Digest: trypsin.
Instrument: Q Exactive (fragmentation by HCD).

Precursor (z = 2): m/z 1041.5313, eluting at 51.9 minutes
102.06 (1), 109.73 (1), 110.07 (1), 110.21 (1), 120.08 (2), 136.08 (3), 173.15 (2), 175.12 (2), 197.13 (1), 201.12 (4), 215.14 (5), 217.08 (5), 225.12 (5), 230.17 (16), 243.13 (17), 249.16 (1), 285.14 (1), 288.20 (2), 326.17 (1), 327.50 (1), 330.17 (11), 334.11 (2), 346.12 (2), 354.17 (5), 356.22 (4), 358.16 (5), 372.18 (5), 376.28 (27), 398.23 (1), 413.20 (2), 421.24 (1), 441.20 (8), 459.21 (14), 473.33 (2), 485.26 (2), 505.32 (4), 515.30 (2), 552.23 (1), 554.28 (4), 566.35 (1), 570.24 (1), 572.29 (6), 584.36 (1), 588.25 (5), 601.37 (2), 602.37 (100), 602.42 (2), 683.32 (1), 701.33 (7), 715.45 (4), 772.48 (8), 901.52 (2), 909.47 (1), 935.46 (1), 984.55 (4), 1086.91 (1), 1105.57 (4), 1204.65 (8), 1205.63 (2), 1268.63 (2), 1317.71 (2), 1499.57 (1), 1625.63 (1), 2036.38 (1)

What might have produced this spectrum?
TDIELEIYGM(ox)EGIPEK(tmt) [0.99]

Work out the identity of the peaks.
| m/z | ion |
|---|---|
| 102.06 | imm. E |
| 136.08 | imm. Y |
| 215.14 | internal IE-28 |
| 217.08 | b2 |
| 225.12 | internal IE-18 |
| 230.17 | cleaved tag |
| 243.13 | internal IE |
| 330.17 | b3 |
| 334.11 | internal GM(ox)E |
| 354.17 | internal ELE-18 |
| 356.22 | internal IEL |
| 358.16 | internal DIE |
| 372.18 | internal ELE |
| 376.28 | y1 |
| 441.20 | b4-18 |
| 459.21 | b4 |
| 485.26 | internal IELE |
| 505.32 | y2 |
| 554.28 | b5-18 |
| 572.29 | b5 |
| 584.36 | y3-18 |
| 602.37 | y3 |
| 683.32 | b6-18 |
| 701.33 | b6 |
| 715.45 | y4 |
| 772.48 | y5 |
| 901.52 | y6 |
| 984.55 | y7-64 |
| 1105.57 | y8 |
| 1204.65 | y9-64 |
| 1268.63 | y9 |

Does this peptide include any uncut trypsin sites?
No missed sites.

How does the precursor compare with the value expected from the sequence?
Theoretical m/z 1041.5293; mass error +1.9 ppm.

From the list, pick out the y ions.
y1, y2, y3, y4, y5, y6, y8 and y9.

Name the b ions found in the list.
b2, b3, b4, b5 and b6.